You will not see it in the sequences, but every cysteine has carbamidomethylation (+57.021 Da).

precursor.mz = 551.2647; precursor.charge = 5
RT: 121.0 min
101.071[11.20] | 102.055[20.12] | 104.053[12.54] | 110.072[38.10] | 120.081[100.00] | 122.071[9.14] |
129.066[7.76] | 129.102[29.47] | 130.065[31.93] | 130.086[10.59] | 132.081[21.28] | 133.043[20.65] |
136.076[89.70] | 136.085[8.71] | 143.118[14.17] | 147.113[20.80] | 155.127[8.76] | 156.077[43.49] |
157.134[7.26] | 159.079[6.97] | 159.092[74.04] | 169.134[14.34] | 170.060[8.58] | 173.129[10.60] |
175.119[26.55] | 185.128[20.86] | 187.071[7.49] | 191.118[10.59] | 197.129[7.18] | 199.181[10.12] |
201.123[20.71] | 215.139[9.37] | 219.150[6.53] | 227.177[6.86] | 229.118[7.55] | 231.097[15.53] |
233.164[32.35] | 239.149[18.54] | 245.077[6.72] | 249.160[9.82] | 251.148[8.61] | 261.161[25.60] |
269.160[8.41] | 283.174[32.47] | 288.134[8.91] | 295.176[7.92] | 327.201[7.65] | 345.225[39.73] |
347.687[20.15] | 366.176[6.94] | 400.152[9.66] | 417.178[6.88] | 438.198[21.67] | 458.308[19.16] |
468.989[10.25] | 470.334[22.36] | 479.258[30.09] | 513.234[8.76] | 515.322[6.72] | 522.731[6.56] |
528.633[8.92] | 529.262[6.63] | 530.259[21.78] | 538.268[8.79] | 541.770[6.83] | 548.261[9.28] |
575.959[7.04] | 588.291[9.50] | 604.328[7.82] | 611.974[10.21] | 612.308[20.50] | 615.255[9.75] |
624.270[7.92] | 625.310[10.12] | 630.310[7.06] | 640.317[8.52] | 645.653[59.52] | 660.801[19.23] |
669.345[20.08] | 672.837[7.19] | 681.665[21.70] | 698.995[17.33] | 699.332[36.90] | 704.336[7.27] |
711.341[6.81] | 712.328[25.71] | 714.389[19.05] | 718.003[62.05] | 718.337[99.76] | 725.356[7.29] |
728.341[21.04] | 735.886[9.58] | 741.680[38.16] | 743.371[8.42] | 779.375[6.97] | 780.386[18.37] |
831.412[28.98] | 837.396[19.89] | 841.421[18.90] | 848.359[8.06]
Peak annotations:
mz,ion
175.119,y1 +R
345.225,y3 +AV
458.308,y4 +L
672.837,y11^2
588.291,y14^3 +DFR
611.974,y15^3 +A
645.653,y16^3 +T
698.995,y17^3 +C
718.003,y18^3 +G
741.680,y19^3 +A
779.375,y20^3 +L
288.134,b2 +WT
417.178,b3 +E
530.259,b4 +L
640.317,b6-H2O
102.055,immonium E
110.072,immonium H
120.081,immonium F
133.043,immonium C(cam)
159.092,immonium W
612.308,y15^3 M+1
699.332,y17^3 M+1
718.337,y18^3 M+1
ID: WTELAGCTADFRN[+0.9840]RDHDTFLAVR (secure, 98%)
PTMs: deamidation on N13 | Molecular formula: C119H178N36O38S | Calculated monoisotopic mass: 2751.2823 Da | Mass error: +1.7 ppm | Share of listed intensity explained: 40% | Bonds covered: 12 of 22 | From protein: Vesicular integral-membrane protein VIP36 (LMAN2, Q12907) | Position in protein: 196-218 | Taxon: Homo sapiens | Residues whose order the peaks leave open: W1-T2, D10-R12, N13-F19, A21-V22

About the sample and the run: Source organism: Homo sapiens. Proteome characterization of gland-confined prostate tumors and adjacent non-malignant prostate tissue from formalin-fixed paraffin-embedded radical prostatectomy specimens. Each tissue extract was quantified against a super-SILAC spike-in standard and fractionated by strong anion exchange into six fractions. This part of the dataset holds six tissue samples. Recorded for this sample: material: FFPE prostate tissue; extract: whole cell protein extract; method: super-SILAC spike-in, SAX fractionation, Q Exactive. Cleavage enzyme: trypsin. The peptide ions were fragmented by HCD.